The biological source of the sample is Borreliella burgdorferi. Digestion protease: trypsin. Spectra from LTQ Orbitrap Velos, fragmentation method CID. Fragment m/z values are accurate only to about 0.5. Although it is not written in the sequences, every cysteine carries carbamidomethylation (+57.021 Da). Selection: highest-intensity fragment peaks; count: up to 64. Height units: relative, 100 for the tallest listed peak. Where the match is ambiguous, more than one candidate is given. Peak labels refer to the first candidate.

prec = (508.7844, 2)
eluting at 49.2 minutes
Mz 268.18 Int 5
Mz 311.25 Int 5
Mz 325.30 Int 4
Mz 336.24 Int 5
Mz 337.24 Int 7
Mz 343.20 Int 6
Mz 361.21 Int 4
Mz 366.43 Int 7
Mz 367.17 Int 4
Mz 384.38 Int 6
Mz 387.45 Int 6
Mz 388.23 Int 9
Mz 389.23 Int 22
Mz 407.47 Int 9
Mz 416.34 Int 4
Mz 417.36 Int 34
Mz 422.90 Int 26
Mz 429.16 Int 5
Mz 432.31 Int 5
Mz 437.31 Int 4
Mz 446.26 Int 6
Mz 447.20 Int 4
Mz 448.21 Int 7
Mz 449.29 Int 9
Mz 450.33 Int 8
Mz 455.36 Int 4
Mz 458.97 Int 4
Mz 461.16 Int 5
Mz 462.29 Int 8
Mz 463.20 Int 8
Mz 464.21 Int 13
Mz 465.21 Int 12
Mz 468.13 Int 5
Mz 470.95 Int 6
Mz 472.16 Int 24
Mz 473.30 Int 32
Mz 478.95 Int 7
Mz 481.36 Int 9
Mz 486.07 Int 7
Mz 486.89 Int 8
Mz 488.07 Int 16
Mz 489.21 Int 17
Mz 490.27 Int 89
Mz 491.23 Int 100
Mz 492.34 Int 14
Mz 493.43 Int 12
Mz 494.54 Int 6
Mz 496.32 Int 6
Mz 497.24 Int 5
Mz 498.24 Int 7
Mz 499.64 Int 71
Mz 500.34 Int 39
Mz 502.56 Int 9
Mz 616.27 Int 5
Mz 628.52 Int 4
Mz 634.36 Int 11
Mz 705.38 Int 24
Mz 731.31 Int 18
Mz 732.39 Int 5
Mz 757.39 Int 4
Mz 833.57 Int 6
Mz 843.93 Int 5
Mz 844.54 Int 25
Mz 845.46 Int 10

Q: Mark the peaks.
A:
ion	m/z
y_3	389.23
y_4	488.07
y_5	616.27
y_6	731.31
y_7	844.54
y_7^2	422.90
y_8^2	473.30
b_7	757.39
b_3-18	268.18
p-18^2	499.64
y_6 isotope	732.39
y_7 isotope	845.46

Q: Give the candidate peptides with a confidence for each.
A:
1) ATIDQVELK (99%)

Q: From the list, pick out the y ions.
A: y3, y4, y5, y6, y7 and y8.